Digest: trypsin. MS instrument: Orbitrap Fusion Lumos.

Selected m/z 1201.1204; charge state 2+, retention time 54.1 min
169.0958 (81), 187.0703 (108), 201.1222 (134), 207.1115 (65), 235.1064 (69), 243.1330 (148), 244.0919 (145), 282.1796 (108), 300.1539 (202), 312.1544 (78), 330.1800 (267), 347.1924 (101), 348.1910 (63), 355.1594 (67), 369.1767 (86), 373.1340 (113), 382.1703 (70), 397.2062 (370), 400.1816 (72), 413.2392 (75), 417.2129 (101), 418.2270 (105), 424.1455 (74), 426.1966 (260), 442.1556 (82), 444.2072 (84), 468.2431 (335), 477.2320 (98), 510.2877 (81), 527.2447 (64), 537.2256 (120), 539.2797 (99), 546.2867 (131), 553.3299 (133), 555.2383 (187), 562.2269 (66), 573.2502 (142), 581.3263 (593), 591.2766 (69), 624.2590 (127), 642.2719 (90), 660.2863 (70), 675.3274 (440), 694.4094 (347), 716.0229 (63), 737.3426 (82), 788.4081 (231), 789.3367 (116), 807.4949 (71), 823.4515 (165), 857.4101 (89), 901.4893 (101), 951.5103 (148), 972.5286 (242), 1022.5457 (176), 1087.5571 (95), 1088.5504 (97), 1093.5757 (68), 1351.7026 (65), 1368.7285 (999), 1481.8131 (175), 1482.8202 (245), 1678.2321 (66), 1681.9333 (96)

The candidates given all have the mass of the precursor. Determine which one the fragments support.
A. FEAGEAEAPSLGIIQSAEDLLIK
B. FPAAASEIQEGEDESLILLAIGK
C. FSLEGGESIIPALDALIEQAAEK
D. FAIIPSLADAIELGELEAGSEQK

C, sequence FSLEGGESIIPALDALIEQAAEK.

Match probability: 0.99
Fragment ions:
m/z 207.1115: a_2+
m/z 235.1064: b_2+
m/z 244.0919: EGG internal
m/z 282.1796: IPA internal
m/z 300.1539: LEG internal
m/z 330.1800: b_3-H2O+
m/z 347.1924: y_3+
m/z 348.1910: b_3+
m/z 373.1340: EGGE internal
m/z 397.2062: PALD internal
m/z 400.1816: EQAA internal
m/z 413.2392: LDAL internal
m/z 418.2270: y_4+
m/z 468.2431: PALDA internal
m/z 477.2320: b_4+
m/z 546.2867: y_5+
m/z 581.3263: PALDAL internal
m/z 591.2766: b_6+
m/z 675.3274: y_6+
m/z 788.4081: y_7+
m/z 789.3367: b_8-H2O+
m/z 901.4893: y_8+
m/z 972.5286: y_9+
m/z 1087.5571: y_10+
m/z 1351.7026: y_13-NH3+
m/z 1368.7285: y_13+
m/z 1481.8131: y_14+
m/z 1482.8202: y_14+ 13C
m/z 1681.9333: y_16+